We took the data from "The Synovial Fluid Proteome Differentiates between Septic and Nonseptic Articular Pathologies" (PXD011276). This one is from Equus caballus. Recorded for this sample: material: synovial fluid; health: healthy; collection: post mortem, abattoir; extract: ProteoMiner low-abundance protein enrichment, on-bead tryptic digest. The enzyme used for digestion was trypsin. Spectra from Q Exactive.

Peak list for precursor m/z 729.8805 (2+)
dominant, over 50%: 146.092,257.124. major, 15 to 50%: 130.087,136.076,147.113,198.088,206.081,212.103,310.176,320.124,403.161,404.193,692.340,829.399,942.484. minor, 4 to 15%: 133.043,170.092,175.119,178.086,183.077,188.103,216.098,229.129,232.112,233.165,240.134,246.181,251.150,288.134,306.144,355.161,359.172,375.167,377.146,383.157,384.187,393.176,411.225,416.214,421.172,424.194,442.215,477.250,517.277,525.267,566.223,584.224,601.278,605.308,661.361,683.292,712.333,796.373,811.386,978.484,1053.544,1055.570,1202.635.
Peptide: (+57.02)-AQFILHSQAC(+57.02)VK (0.75)
Measured neutral mass: 1457.746 Da
Peak identities:
y1: 147.113
y2: 246.181
y4: 477.250
y5: 605.308
y6: 692.340
y7: 829.399
y8: 942.484
y9: 1055.570
y10: 1202.635
b2: 257.124
b3: 404.193
b4: 517.277
b9: 1053.544
y1-NH3: 130.087
y7-H2O: 811.386
a2: 229.129
internal-SQ-CO: 188.103
internal-SQ-H2O: 198.088
internal-SQ: 216.098
internal-LH: 251.150
internal-HSQA: 424.194
imm(C(cam)): 133.043